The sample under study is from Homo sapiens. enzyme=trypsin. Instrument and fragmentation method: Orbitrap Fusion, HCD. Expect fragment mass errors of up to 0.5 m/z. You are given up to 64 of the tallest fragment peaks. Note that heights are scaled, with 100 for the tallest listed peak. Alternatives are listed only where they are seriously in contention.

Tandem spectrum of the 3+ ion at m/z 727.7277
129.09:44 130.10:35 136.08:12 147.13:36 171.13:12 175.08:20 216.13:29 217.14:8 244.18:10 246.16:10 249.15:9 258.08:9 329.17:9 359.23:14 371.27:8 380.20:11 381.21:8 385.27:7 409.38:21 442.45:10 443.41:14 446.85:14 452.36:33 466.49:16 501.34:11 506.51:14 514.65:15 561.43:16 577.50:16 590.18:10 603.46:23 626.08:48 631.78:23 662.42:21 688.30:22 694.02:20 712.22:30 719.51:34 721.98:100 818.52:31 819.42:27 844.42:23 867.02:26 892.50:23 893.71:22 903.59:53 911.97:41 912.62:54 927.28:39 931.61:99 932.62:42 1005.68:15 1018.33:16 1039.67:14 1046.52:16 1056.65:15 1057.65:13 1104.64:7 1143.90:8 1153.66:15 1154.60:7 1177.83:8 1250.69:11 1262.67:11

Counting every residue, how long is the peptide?
A total of 19 residues.

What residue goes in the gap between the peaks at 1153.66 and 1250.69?
Gap 97.03: proline (P), residue mass 97.05.

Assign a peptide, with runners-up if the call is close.
TNLYIRGLPPHTTDQDLVK (confidence 0.99)

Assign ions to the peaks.
147.13 -> y1; 246.16 -> y2; 1056.65 -> y9; 1153.66 -> y10; 577.50 -> y10^2+; 385.27 -> y10^3+; 1250.69 -> y11; 626.08 -> y11^2+; 927.28 -> y16^2+; 216.13 -> b2; 329.17 -> b3; 931.61 -> b8; 466.49 -> b8^2+; 1262.67 -> b11; 631.78 -> b11^2+; 911.97 -> b16^2+; 1018.33 -> b18^2+; 129.09 -> y1-18; 359.23 -> y3 or y6^2+; 818.52 -> y7 or b7; 721.98 -> prec-18^3+; 136.08 -> imm. Y; 932.62 -> b8 13C; 1154.60 -> y10 13C

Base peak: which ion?
The peak at m/z 721.98 is assigned to prec-18^3+, which represents the whole peptide after loss of water.

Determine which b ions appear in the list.
b2, b3, b8, b11, b16 and b18.

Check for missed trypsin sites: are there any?
Yes, 1; the enzyme did not cut after R6.

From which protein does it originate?
RNA-binding motif, single-stranded-interacting protein 1 (RBMS1, P29558), residues 62 to 80.